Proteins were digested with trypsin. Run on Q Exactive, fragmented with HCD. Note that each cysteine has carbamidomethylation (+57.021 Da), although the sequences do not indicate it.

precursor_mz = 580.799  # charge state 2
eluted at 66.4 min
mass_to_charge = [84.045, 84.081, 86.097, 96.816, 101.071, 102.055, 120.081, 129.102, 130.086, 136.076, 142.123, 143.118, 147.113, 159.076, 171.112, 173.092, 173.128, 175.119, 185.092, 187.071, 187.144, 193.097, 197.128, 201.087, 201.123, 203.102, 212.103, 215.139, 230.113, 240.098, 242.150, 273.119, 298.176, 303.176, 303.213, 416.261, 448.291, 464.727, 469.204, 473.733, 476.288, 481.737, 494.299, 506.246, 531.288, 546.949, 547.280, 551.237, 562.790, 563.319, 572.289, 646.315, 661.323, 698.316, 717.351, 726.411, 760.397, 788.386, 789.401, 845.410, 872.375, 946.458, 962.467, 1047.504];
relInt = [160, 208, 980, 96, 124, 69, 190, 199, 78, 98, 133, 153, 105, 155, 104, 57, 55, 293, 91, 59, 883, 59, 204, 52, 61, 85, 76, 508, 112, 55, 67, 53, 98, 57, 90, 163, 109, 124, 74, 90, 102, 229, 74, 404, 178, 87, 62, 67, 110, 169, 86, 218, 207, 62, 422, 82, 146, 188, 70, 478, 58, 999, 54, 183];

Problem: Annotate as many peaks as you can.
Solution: 175.119 is y1; 303.176 is y2; 416.261 is y3; 531.288 is y4; 646.315 is y5; 717.351 is y6; 788.386 is y7; 845.410 is y8; 946.458 is y9; 473.733 is y9(2+); 1047.504 is y10; 215.139 is b2; 464.727 is y9-H2O(2+); 197.128 is b2-H2O; 298.176 is b3-H2O; 187.144 is a2; 572.289 is precursor-NH3(2+); 159.076 is int(TG); 185.092 is int(TT-H2O); 187.071 is int(AN[Deamidated]); 203.102 is int(TT); 212.103 is int(TGA-H2O); 230.113 is int(TGA); 242.150 is int(LQ); 84.045 is immonium Q-NH3; 86.097 is immonium L/I; 101.071 is immonium Q

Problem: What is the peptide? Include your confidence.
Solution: ITTGAAN[Deamidated]DLQR [very strong]

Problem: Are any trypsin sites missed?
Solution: None present.

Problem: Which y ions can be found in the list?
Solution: y1, y2, y3, y4, y5, y6, y7, y8, y9 and y10.